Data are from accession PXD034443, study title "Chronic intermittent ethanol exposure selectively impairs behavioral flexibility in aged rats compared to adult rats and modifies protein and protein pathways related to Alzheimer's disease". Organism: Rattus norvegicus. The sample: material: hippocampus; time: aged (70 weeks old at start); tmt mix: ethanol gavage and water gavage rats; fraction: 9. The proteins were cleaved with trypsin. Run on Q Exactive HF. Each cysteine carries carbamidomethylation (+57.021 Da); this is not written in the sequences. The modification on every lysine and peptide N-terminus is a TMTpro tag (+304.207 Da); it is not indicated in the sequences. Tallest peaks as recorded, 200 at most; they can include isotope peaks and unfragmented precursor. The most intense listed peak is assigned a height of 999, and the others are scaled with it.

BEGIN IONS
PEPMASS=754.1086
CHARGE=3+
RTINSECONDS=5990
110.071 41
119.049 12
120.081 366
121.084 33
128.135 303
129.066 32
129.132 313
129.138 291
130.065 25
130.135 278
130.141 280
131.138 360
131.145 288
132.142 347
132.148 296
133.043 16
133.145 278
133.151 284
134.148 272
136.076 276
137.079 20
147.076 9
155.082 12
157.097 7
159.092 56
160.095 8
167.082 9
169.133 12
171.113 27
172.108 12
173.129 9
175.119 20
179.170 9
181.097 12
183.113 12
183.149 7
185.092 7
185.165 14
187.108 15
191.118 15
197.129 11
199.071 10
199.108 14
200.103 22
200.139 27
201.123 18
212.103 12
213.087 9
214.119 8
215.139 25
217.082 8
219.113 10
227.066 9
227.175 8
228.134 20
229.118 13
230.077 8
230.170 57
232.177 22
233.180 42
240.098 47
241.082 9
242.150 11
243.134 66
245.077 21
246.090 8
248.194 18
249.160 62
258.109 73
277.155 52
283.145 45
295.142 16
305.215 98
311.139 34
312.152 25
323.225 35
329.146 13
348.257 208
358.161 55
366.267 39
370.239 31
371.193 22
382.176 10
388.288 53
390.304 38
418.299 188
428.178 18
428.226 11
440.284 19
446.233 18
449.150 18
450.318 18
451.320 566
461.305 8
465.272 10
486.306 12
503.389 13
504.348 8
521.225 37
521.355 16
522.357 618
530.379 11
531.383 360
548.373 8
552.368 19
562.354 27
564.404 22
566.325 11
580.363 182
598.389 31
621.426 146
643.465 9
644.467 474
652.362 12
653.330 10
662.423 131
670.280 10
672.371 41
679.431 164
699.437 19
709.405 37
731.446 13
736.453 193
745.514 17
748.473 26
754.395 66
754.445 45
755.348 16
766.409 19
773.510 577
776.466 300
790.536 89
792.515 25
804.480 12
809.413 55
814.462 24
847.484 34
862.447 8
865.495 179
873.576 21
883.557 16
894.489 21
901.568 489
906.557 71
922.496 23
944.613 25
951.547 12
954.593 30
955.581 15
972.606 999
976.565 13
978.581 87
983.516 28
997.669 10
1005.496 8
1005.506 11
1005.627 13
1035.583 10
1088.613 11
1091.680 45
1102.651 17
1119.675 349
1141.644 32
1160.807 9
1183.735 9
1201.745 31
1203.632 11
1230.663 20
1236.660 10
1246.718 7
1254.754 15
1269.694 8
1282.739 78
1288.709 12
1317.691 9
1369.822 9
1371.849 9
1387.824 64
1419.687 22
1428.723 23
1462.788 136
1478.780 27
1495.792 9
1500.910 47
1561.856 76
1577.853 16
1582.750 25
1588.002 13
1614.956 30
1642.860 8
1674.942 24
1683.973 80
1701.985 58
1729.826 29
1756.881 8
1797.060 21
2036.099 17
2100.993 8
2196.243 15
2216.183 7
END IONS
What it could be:
#1 ILLEQAFYLEDVAK | 99%
Modified residues: only the fixed ones; Molecular formula: C94[13C]14H172N18[15N]4O29; Calculated mass: 2259.3012 Da; Share of listed intensity explained: 74%; Cleavages seen: 13 of 13; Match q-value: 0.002; Source protein: LMBR1 domain containing 2 (Lmbrd2, D3ZUP8); Protein positions: 329-342; Observed mass: 2259.304 Da; Termini: one end was not made by the enzyme; Stretches of unproven order: none
Annotation: {"451.320": "y1 +K", "522.357": "y2 +A", "621.426": "y3 +V", "736.453": "y4 +D", "865.495": "y5 +E", "978.581": "y6 +L", "1141.644": "y7 +Y", "1288.709": "y8 +F", "418.299": "b1 +I", "531.383": "b2 +L", "644.467": "b3 +L", "773.510": "b4 +E", "901.568": "b5 +Q", "972.606": "b6 +A", "1119.675": "b7 +F", "1282.739": "b8 +Y", "504.348": "y2-18", "847.484": "y5-18", "883.557": "b5-18", "954.593": "b6-18", "955.581": "b6-17", "1102.651": "b7-17", "390.304": "a1", "503.389": "a2", "745.514": "a4", "873.576": "a5", "944.613": "a6", "1091.680": "a7", "171.113": "int(VA)", "172.108": "int(QA-28)", "191.118": "int(AF-28)", "200.103": "int(QA)", "215.139": "int(LE-28)", "217.082": "int(ED-28)", "219.113": "int(AF)", "227.066": "int(ED-18)", "227.175": "int(LL)", "240.098": "int(EQ-18)", "243.134": "int(LE)", "245.077": "int(ED)", "249.160": "int(YL-28)", "258.109": "int(EQ)", "277.155": "int(YL)", "283.145": "int(FY-28)", "311.139": "int(FY)", "329.146": "int(EQA)", "358.161": "int(LED)", "371.193": "int(LEQ)", "382.176": "int(AFY)", "521.225": "int(YLED)", "120.081": "imm. F", "136.076": "imm. Y", "305.215": "intact tag", "128.135": "reporter ion", "129.132": "reporter ion", "129.138": "reporter ion", "130.135": "reporter ion", "130.141": "reporter ion", "131.138": "reporter ion", "131.145": "reporter ion", "132.142": "reporter ion", "132.148": "reporter ion", "133.145": "reporter ion", "133.151": "reporter ion", "134.148": "reporter ion", "121.084": "imm. F isotope", "137.079": "imm. Y isotope"}